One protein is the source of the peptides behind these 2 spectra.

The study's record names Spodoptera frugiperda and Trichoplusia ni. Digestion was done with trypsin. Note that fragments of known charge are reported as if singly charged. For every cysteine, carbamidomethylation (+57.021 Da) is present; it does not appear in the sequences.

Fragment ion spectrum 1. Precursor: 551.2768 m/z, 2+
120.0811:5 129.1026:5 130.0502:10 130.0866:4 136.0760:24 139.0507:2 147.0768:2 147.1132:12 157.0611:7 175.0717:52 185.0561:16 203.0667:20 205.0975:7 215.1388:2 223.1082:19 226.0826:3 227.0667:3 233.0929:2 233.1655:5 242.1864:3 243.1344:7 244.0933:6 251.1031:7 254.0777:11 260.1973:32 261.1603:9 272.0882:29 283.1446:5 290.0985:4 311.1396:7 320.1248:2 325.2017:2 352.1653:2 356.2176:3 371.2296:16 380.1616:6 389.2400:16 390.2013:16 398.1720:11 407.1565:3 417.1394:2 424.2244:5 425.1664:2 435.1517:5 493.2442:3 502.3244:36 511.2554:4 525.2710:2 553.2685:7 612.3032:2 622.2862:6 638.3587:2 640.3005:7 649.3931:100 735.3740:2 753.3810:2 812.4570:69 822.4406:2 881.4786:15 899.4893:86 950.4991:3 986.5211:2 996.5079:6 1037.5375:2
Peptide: DSSYFLELK (prob. 99%)
Marked peaks: {"649.3931": "y5", "899.4893": "y7", "812.4570": "y6", "175.0717": "a2", "502.3244": "y4", "260.1973": "y2", "272.0882": "b3-H2O", "136.0760": "imm Y", "203.0667": "b2", "223.1082": "internal-SY-CO", "389.2400": "y3", "390.2013": "internal-FLE", "371.2296": "y3-H2O", "185.0561": "b2-H2O", "881.4786": "y7-H2O", "147.1132": "y1", "398.1720": "internal-SYF", "261.1603": "internal-FL", "553.2685": "internal-YFLE", "251.1031": "internal-SY", "243.1344": "internal-LE", "311.1396": "internal-YF", "380.1616": "internal-SYF-H2O", "129.1026": "y1-H2O", "435.1517": "b4-H2O", "283.1446": "internal-YF-CO", "120.0811": "imm F", "233.1655": "internal-FL-CO", "424.2244": "internal-YFL", "511.2554": "internal-SYFL", "130.0866": "y1-NH3", "290.0985": "b3", "242.1864": "y2-H2O", "356.2176": "internal-LEL", "986.5211": "y8", "233.0929": "internal-SY-H2O", "325.2017": "y5++", "215.1388": "internal-LE-CO"}

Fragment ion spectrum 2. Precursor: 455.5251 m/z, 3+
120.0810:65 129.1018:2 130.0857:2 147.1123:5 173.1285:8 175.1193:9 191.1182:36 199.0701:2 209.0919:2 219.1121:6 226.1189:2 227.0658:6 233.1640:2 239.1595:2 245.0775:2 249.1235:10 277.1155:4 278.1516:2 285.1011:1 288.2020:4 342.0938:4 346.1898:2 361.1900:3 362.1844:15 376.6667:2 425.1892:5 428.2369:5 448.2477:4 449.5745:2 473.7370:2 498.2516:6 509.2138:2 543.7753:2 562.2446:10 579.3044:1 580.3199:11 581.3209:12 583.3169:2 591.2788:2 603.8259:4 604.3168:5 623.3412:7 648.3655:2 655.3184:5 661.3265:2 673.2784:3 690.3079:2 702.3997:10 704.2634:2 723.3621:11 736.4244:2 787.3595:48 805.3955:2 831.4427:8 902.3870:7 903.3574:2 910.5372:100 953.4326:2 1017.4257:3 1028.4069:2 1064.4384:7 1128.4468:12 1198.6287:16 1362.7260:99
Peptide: AFEDDPQHM(ox)MK (prob. 90%); alternatively AFEDDPQHMM(ox)K (prob. 10%)
Localization is not certain.
Marked peaks under the best match: {"120.0810": "imm F", "787.3595": "y6", "191.1182": "a2", "1128.4468": "y9-H2O", "723.3621": "y6-CH4SO", "562.2446": "y4", "902.3870": "y7", "498.2516": "y4-CH4SO", "219.1121": "b2", "147.1123": "y1", "425.1892": "y3", "361.1900": "y3-CH4SO", "1017.4257": "y8", "673.2784": "y5-NH3", "690.3079": "y5", "278.1516": "y2", "129.1018": "y1-H2O", "130.0857": "y1-NH3", "509.2138": "y8++"}

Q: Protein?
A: Dipeptidyl peptidase 3 (LOC113495042, A0A7E5VMK3, Trichoplusia ni).

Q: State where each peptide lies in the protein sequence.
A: AFEDDPQHMMK (179-189), DSSYFLELK (758-766).

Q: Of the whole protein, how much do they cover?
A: 20 of 771 residues; coverage 3%.